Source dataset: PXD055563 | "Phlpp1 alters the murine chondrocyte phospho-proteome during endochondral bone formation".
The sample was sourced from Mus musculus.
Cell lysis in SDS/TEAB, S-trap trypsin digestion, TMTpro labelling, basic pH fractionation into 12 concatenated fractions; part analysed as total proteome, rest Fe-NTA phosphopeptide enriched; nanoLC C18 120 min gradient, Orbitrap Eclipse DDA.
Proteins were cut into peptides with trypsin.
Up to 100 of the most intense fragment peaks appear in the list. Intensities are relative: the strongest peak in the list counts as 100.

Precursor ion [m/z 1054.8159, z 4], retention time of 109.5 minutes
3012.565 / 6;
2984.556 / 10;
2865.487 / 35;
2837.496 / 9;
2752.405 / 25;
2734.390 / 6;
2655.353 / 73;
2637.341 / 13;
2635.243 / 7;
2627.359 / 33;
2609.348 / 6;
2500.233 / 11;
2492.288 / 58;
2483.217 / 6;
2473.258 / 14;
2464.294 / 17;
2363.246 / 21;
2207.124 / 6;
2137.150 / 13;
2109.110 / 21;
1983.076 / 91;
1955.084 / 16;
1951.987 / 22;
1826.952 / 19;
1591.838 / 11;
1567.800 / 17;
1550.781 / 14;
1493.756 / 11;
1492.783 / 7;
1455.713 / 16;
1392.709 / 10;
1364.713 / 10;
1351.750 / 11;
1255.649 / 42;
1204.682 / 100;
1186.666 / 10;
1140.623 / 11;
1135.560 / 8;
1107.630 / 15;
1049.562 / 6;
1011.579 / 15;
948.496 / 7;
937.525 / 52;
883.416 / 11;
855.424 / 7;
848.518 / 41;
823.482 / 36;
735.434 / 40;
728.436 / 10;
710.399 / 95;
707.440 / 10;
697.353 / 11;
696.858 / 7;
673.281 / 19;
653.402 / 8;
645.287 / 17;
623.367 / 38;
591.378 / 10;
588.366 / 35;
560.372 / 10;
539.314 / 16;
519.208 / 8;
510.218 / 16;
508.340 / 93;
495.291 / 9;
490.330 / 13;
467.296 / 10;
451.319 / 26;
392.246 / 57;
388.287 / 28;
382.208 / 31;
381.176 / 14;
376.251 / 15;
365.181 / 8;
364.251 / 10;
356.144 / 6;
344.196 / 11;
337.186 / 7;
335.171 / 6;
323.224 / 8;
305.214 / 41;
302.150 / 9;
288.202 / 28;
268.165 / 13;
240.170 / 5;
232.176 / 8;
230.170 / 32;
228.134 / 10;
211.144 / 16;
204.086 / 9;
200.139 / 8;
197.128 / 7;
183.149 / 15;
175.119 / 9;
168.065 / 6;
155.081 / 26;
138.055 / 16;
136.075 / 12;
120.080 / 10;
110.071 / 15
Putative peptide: [TMTpro]-SPVFLYEDHTGK[TMTpro]PGPEEYPLFPGINLSDGK[TMTpro] - 99%
Modified residues: a TMTpro tag on the N-terminus, a TMTpro tag on K12 and a TMTpro tag on K30 | Formula: C177[13C]21H298N38[15N]6O56 | Calculated monoisotopic mass: 4215.2350 Da | Error: -0.1 ppm | Intensity explained: 78% | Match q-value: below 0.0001 | Measured neutral mass: 4215.234 Da
Peak annotations: 1204.682 y9, 710.399 y4, 508.340 y2, 1983.076 b12, 2655.353 b18, 2492.288 b17, 392.246 b1, 937.525 y6, 1255.649 b8, 848.518 b5, 305.214 tag ion, 735.434 b4, 623.367 y3, 823.482 y5, 588.366 b3, 2865.487 b20, 2627.359 a18, 382.208 PGIN internal, 155.081 PG internal, 451.319 y1, 2752.405 b19, 2363.246 b16, 673.281 PGPEEY internal, 2464.294 a17, 211.144 PL internal, 1955.084 a12, 510.218 PGPEE internal, 110.071 imm H, 183.149 PL-CO internal, 1107.630 y8, 1011.579 b6, 381.176 PGPE internal, 1550.781 b11, 268.165 PGI internal, 490.330 y2-H2O, 2637.341 b18-H2O, 2137.150 b14, 136.075 imm Y, 1140.623 b7, 1351.750 y10, 1493.756 b10, 344.196 PVF internal, 728.436 HTGK[TMTpro] internal, 1392.709 b9, 2984.556 a21, 560.372 a3, 1364.713 a9, 707.440 a4, 120.080 imm F, 228.134 IN internal, 364.251 a1, 591.378 TGK[TMTpro] internal, 1186.666 y9-H2O, 2837.496 a20, 495.291 PGINL internal, 302.150 FPG internal, 200.139 IN-CO internal, 519.208 PEEY internal, 696.858 b9++, 197.128 PV internal, 2734.390 b19-H2O, 3012.565 b21, 356.144 PEE internal